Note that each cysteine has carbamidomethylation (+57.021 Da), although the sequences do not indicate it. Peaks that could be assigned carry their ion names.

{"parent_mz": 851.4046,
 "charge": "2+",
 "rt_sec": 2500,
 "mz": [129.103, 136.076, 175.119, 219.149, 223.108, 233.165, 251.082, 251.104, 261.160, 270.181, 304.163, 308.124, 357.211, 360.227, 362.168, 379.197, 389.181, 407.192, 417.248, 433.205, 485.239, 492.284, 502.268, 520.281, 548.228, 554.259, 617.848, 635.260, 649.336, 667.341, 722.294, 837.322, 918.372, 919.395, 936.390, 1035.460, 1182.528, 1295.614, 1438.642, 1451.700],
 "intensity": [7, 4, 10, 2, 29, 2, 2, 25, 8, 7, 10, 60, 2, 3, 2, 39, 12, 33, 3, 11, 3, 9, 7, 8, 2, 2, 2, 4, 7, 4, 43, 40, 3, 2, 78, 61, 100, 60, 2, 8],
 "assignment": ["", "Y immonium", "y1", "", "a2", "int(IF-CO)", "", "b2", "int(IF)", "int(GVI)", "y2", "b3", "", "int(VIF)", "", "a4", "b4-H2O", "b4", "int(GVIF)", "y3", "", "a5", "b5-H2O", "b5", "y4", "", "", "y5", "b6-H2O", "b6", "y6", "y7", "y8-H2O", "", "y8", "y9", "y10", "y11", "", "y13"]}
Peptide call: SYGVIFVVDSSDEER (confident)
Molecular formula: C74H112N18O28
Calculated monoisotopic mass: 1700.7893 Da
Precursor error: +3.1 ppm
Intensity explained: 96%
Protein's organism: Homo sapiens
Stretches of unproven order: S1-Y2

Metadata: The sample is from Homo sapiens. The spectra were recorded with HCD fragmentation.